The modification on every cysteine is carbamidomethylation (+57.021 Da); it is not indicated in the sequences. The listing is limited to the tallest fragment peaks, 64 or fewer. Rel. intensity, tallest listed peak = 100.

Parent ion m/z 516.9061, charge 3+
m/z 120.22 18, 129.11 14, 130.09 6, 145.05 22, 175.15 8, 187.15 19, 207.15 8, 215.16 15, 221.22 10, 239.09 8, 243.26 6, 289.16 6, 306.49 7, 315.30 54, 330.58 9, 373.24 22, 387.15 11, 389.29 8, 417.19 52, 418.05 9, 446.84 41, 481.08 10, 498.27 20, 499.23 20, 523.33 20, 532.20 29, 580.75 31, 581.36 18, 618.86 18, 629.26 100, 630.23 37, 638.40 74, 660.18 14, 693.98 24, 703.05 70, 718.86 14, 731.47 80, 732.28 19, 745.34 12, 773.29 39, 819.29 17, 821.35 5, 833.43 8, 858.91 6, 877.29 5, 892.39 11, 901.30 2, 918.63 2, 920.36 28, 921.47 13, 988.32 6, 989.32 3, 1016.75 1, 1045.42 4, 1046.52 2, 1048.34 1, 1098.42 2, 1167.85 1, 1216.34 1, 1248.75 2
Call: SGEDDRLFPDQNR 0.99
Modifications: none | Chemical formula: C63H97N21O25 | Matched intensity: 67% | Measured neutral mass: 1547.696 Da | Order taken from the database: none
Annotation:
y(1)	175.15
y(2)	289.16
y(3)	417.19
y(4)	532.20
y(5)	629.26
y(5)++	315.30
y(8)	1045.42
y(8)++	523.33
y(9)++	580.75
y(10)++	638.40
y(11)++	703.05
y(12)++	731.47
b(2)	145.05
b(6)	660.18
b(6)++	330.58
b(7)	773.29
b(7)++	387.15
b(8)	920.36
y(11)-H2O++	693.98
immonium F	120.22
y(3) iso1	418.05
y(5) iso1	630.23
b(8) iso1	921.47
y(8) iso1	1046.52

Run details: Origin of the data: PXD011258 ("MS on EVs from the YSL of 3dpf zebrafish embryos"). Origin (species): Danio rerio. Conditions of this sample: material: extracellular vesicles. The protease here was trypsin. Data were collected with HCD fragmentation on LTQ Orbitrap. Fragment m/z values are accurate only to about 0.5.